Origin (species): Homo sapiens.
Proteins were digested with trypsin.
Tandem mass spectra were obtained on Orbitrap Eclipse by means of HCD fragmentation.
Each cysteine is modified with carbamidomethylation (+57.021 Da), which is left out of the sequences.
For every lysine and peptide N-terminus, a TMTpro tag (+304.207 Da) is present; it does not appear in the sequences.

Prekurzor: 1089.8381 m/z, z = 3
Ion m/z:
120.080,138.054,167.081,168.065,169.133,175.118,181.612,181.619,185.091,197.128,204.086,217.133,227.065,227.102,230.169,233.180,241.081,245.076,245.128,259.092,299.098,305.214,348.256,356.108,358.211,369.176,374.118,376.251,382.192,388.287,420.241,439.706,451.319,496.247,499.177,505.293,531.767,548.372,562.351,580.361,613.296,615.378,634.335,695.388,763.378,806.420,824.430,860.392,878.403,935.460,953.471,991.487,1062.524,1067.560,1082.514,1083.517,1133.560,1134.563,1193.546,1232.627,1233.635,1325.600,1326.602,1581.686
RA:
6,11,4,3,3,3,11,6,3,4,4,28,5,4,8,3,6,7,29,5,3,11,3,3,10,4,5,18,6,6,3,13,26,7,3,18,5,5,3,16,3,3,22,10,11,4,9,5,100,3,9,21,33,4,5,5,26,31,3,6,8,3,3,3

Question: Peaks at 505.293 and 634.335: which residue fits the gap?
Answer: A residue mass of 129.043, that of glutamate (E), matches the observed gap of 129.042.

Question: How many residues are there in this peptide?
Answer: Residue count: 23.

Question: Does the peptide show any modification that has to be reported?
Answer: Yes. Modification entry: phosphorylation on S14.

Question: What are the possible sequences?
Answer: AEEEDLAAVPFLAS[+79.9663]DNEEEEDEK
Reliability: 99%
Runners-up: n/a

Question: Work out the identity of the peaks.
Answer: 120.080 F immonium, 169.133 int VP-28, 197.128 int VP, 217.133 int PF-28, 227.065 int ED-18, 241.081 int EE-18, 245.076 int ED, 245.128 int PF, 259.092 int EE, 305.214 cleaved tag, 348.256 a1, 356.108 int EED-18, 358.211 int PFL, 374.118 int EED, 376.251 b1, 451.319 y1, 505.293 b2, 562.351 y2-18, 580.361 y2, 634.335 b3, 695.388 y3, 763.378 b4, 806.420 y4-18, 824.430 y4, 860.392 b5-18, 878.403 b5, 935.460 y5-18, 953.471 y5, 991.487 b6, 1062.524 b7, 1082.514 y6, 1083.517 y6 M+1, 1133.560 b8, 1134.563 b8 M+1, 1193.546 y7-18, 1232.627 b9, 1233.635 b9 M+1, 1325.600 y8, 1326.602 y8 M+1